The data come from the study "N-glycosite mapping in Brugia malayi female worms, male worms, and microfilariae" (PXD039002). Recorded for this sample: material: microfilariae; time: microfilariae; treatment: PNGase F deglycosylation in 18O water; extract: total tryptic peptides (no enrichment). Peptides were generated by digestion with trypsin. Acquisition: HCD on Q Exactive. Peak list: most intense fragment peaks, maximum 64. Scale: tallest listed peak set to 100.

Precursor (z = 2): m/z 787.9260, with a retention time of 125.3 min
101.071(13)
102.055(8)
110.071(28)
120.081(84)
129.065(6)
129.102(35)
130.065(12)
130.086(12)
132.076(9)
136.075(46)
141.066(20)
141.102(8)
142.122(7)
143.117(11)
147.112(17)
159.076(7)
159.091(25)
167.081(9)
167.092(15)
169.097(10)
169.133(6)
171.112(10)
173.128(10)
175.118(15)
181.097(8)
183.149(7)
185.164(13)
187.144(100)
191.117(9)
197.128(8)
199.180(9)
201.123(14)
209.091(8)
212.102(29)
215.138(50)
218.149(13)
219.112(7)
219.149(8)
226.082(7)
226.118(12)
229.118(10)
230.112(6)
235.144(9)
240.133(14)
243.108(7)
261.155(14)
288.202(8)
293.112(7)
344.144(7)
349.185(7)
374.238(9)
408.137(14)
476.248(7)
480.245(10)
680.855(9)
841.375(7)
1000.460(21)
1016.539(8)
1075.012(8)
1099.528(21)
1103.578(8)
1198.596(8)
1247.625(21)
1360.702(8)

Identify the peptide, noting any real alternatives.
TLIGSSWDDLLLNK (firm, 99%)

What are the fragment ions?
147.112 (y1) | 261.155 (y2) | 374.238 (y3) | 1016.539 (y8) | 1103.578 (y9) | 1247.625 (y11) | 1360.702 (y12) | 680.855 (y12^2+) | 215.138 (b2) | 129.102 (y1-H2O) | 130.086 (y1-NH3) | 197.128 (b2-H2O) | 187.144 (a2) | 344.144 (internal-DDL) | 159.091 (immonium W)
Probable second peptide in the scan: GTAFVVYEDIFDAK, 2+, precursor 787.89. Ions: 159.076 (b2) | 218.149 (y2) | 230.112 (b3) | 476.248 (b5) | 480.245 (y4) | 1000.460 (y8) | 1099.528 (y9) | 1198.596 (y10)